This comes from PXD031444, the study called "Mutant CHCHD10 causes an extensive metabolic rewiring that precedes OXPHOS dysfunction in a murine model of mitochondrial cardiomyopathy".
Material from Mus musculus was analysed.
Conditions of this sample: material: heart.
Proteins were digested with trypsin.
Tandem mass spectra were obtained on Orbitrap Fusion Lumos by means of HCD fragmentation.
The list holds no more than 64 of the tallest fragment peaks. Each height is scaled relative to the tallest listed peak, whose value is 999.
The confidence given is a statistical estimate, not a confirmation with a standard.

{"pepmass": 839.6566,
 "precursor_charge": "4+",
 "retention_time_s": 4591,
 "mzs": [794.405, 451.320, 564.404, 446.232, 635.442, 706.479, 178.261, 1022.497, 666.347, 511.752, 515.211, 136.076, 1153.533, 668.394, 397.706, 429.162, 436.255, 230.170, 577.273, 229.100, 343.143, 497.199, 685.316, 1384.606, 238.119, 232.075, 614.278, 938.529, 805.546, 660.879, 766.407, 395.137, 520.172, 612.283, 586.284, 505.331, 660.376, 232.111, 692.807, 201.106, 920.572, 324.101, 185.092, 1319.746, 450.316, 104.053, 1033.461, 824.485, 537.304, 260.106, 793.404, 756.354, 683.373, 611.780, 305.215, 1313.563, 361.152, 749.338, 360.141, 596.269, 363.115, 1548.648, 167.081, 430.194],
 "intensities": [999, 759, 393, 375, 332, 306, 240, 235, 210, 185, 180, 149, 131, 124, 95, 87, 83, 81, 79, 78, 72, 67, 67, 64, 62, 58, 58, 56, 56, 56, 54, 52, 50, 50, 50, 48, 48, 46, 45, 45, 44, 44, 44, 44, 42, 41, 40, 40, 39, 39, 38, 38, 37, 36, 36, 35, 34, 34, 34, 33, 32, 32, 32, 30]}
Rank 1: [TMTpro]-MTEQPMMC[Carbamidomethyl]AYC[Carbamidomethyl]VTEPSAGSDVAAIK[TMTpro] (secure, 99%)
Molecular formula: C129[13C]14H233N31[15N]4O46S5
Precursor mass error: +1.5 ppm
Backbone bonds with an ion: 15 of 24
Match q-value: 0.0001
Source protein: Medium-chain specific acyl-CoA dehydrogenase, mitochondrial (Acadm, P45952)
Position in protein: 149-173
What each peak is: imm. M (104.053), imm. Y (136.076), PS-H2O internal (167.081), PS internal (185.092), PM-CO internal (201.106), PM internal (229.100), C[Carbamidomethyl]A internal (232.075), C[Carbamidomethyl]V-CO internal (232.111), C[Carbamidomethyl]V internal (260.106), intact tag (305.215), YC[Carbamidomethyl] internal (324.101), C[Carbamidomethyl]VT-H2O internal (343.143), PMM internal (360.141), C[Carbamidomethyl]VT internal (361.152), MC[Carbamidomethyl]A internal (363.115), C[Carbamidomethyl]AY internal (395.137), b1+ (436.255), y1+ (451.320), PSAGSD internal (515.211), PMMC[Carbamidomethyl] internal (520.172), b2+ (537.304), y2+ (564.404), y3+ (635.442), y11++ (660.376), y11++ M+1 (660.879), b3+ (666.347), y4+ (706.479), a4+ (766.407), b4+ (794.405), y5+ (805.546), y6+ (920.572), b6+ (1022.497), b7+ (1153.533), b8+ (1313.563), y11+ (1319.746), b9+ (1384.606)